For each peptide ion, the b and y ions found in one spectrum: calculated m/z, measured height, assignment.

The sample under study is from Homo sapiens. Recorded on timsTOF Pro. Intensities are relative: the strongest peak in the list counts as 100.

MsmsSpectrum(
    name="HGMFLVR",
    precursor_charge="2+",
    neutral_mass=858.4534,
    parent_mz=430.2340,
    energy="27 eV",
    data=[(387.271,100,"y3"),(722.402,91,"y6"),(473.197,68,"b4"),(326.128,64,"b3"),(586.281,45,"b5"),(534.340,39,"y4"),(685.349,38,"b6"),(665.380,30,"y5")]
)

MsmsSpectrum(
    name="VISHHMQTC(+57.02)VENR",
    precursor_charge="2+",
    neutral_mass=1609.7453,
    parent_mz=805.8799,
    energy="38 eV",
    data=[(517.273,100,"y4"),(934.456,100,"b8"),(418.204,81,"y3"),(437.251,79,"b4"),(833.409,79,"b7"),(1174.509,79,"y9"),(289.162,74,"y2"),(574.310,68,"b5"),(906.410,49,"y7"),(705.350,47,"b6"),(677.304,46,"y5"),(1037.450,19,"y8"),(778.351,18,"y6")]
)

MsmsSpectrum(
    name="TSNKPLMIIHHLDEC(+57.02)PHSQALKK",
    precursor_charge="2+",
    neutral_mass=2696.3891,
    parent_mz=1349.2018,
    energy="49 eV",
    data=[(998.570,100,"b9"),(885.486,91,"b8"),(908.531,49,"y8"),(1135.629,17,"b10"),(431.225,15,"b4"),(641.362,15,"b6")]
)

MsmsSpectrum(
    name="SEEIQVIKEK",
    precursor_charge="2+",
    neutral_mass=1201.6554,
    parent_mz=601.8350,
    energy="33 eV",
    data=[(346.124,100,"b3"),(744.461,63,"y6"),(459.209,42,"b4"),(217.082,28,"b2"),(857.545,16,"y7"),(1056.557,11,"b9"),(799.420,7,"b7"),(986.588,3,"y8"),(1115.631,3,"y9")]
)

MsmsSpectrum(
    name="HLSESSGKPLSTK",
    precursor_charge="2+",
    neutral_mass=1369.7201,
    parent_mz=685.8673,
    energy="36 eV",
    data=[(826.405,100,"b8"),(554.257,69,"b5"),(338.182,66,"b3"),(904.510,44,"y9"),(251.150,40,"b2"),(467.225,30,"b4"),(545.329,18,"y5"),(1233.668,14,"y12")]
)

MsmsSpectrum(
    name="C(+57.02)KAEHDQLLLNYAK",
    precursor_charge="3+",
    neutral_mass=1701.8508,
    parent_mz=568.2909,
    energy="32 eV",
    data=[(721.424,100,"y6"),(608.340,85,"y5"),(435.182,85,"b7 2+"),(548.266,78,"b9 2+"),(607.830,51,"y10 2+"),(371.153,50,"b6 2+"),(313.639,48,"b5 2+"),(741.298,46,"b6"),(289.133,45,"b2"),(381.213,45,"y3"),(834.508,39,"y7"),(491.724,36,"b8 2+"),(489.213,36,"b4"),(495.256,33,"y4"),(626.271,31,"b5"),(360.170,29,"b3"),(218.150,27,"y2"),(604.808,25,"b10 2+"),(869.357,25,"b7"),(707.870,22,"y12 2+"),(672.351,22,"y11 2+"),(743.361,18,"b12 2+"),(661.830,17,"b11 2+"),(1208.609,17,"b10"),(1214.653,17,"y10"),(1095.525,15,"b9"),(771.917,12,"y13 2+"),(982.441,8,"b8"),(962.567,5,"y8"),(1077.594,4,"y9")]
)

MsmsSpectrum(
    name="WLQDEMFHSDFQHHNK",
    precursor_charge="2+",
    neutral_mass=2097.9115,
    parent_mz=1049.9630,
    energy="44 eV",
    data=[(535.274,100,"y4"),(672.299,67,"b5"),(803.339,67,"b6"),(1174.499,64,"b9"),(300.171,35,"b2"),(398.215,32,"y3"),(428.229,32,"b3"),(810.401,15,"y6"),(1149.518,14,"y9")]
)

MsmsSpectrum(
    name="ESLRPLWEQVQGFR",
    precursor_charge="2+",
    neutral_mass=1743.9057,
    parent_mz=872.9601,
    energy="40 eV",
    data=[(606.336,100,"y5"),(863.437,86,"y7"),(486.267,74,"b4"),(379.209,61,"y3"),(1162.600,61,"y9"),(734.394,56,"y6"),(696.404,45,"b6"),(1259.653,42,"y10"),(1139.584,18,"b9"),(1011.526,15,"b8")]
)

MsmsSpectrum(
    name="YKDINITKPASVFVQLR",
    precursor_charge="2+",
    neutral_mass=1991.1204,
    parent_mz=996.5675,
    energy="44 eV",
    data=[(634.320,100,"b5"),(747.404,53,"b6"),(416.262,47,"y3"),(1016.589,47,"y9"),(848.451,41,"b7"),(976.546,41,"b8"),(1245.731,22,"y11"),(515.330,20,"y4")]
)

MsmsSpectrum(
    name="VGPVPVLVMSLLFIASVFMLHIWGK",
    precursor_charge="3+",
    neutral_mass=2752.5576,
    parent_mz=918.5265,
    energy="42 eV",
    data=[(640.357,100,"y5"),(353.218,70,"b4"),(549.340,63,"b6"),(390.214,61,"y3"),(503.298,46,"y4"),(1201.181,45,"y21 2+"),(1031.550,44,"y8"),(1046.578,43,"y18 2+"),(609.329,42,"y10 2+"),(516.278,42,"y8 2+"),(931.523,39,"y16 2+"),(254.150,38,"b3"),(204.134,35,"y2"),(753.441,34,"y6"),(1217.650,34,"y10"),(450.271,33,"b5"),(884.481,33,"y7"),(662.424,32,"b7"),(831.465,30,"y14 2+"),(1152.654,30,"y20 2+"),(1103.120,28,"y19 2+"),(1288.687,28,"y11"),(1250.715,27,"y22 2+"),(1401.771,26,"y12"),(1182.683,26,"b22 2+"),(774.923,25,"y13 2+"),(979.565,23,"b10"),(644.847,22,"y11 2+"),(1092.649,20,"b11"),(565.813,19,"y9 2+"),(761.492,17,"b8"),(701.389,16,"y12 2+"),(1130.618,16,"y9"),(892.532,14,"b9"),(888.008,13,"y15 2+"),(997.044,11,"y17 2+"),(1205.733,11,"b12"),(1352.801,6,"b13"),(1465.885,6,"b14"),(1548.840,5,"y13")]
)

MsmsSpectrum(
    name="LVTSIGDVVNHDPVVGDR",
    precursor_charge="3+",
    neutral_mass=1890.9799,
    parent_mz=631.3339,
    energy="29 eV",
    data=[(840.421,100,"y16 2+"),(446.236,91,"y4"),(554.281,85,"y10 2+"),(642.357,72,"y6"),(789.897,69,"y15 2+"),(514.324,68,"b5"),(1008.486,56,"y9"),(1107.554,53,"y10"),(889.955,48,"y17 2+"),(661.328,46,"y12 2+"),(347.167,44,"y3"),(545.304,42,"y5"),(447.725,38,"y8 2+"),(746.381,37,"y14 2+"),(314.207,36,"b3"),(689.839,25,"y13 2+"),(603.815,22,"y11 2+"),(757.384,21,"y7"),(894.443,10,"y8"),(1321.650,9,"y12"),(568.309,9,"b11 2+")]
)

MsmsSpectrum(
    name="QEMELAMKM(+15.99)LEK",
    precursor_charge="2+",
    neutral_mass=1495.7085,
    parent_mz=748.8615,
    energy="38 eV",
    data=[(276.155,100,"y2"),(389.239,91,"y3"),(961.448,80,"b8"),(389.149,43,"b3"),(1350.610,42,"b11"),(664.370,35,"y5"),(536.275,29,"y4"),(1221.568,28,"b10"),(979.531,22,"y8"),(1108.484,22,"b9"),(1239.615,12,"y10")]
)